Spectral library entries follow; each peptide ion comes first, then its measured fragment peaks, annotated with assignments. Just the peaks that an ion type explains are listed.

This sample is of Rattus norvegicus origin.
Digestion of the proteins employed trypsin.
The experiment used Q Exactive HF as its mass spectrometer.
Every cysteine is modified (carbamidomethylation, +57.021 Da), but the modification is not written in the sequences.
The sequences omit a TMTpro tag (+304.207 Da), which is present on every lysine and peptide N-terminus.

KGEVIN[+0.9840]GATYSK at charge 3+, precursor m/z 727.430
305.214 (21%) = cleaved tag
451.320 (45%) = y1
538.352 (51%) = y2
701.416 (38%) = y3
737.517 (14%) = b1
802.463 (37%) = y4
873.499 (10%) = y5
923.580 (48%) = b3
930.522 (70%) = y6
994.654 (18%) = a4
1022.649 (60%) = b4
1045.549 (41%) = y7
1107.738 (10%) = a5
1135.733 (41%) = b5
1158.634 (19%) = y8
1250.761 (100%) = b6
1257.704 (8%) = y9
1307.782 (38%) = b7
1350.824 (14%) = a8
1378.819 (51%) = b8
1443.765 (14%) = y11
1461.856 (25%) = b9-H2O
1479.867 (36%) = b9
1614.936 (7%) = a10
1624.920 (9%) = b10-H2O
1642.932 (11%) = b10
Posterior probability: 99%

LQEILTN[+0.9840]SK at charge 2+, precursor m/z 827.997
305.215 (18%) = cleaved tag
390.304 (7%) = a1
418.299 (20%) = b1
451.320 (19%) = y1
538.352 (21%) = y2
546.357 (9%) = b2
647.405 (3%) = a3
653.380 (8%) = y3
675.400 (24%) = b3
754.427 (16%) = y4
760.491 (4%) = a4
788.485 (24%) = b4
818.995 (4%) = p-H2O(2+)
867.511 (18%) = y5
901.568 (17%) = b5
980.596 (8%) = y6
1002.620 (6%) = b6
1109.640 (7%) = y7
1117.645 (17%) = b7
1204.678 (3%) = b8
1220.678 (3%) = y8-NH3
1237.697 (8%) = y8
1654.989 (100%) = p
Posterior probability: 99%

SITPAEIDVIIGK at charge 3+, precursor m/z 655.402
141.102 (3%) = int PA-CO
169.097 (7%) = int PA
229.118 (5%) = int ID
270.145 (3%) = int TPA
298.140 (26%) = int PAE
305.215 (7%) = cleaved tag
340.150 (5%) = int EID-H2O
358.161 (5%) = int EID
392.246 (4%) = b1
451.320 (21%) = y1
505.331 (12%) = b2
508.342 (77%) = y2
526.251 (32%) = int PAEID
578.383 (2%) = a3
588.368 (12%) = b3-H2O
606.378 (100%) = b3
621.426 (54%) = y3
685.421 (8%) = b4-H2O
703.431 (6%) = b4
734.510 (20%) = y4
774.469 (45%) = b5
833.579 (3%) = y5
875.517 (2%) = a6
885.498 (4%) = b6-H2O
903.511 (86%) = b6
948.606 (3%) = y6
1016.595 (10%) = b7
1113.611 (3%) = b8-H2O
1131.623 (45%) = b8
1230.691 (9%) = b9
Posterior probability: 99%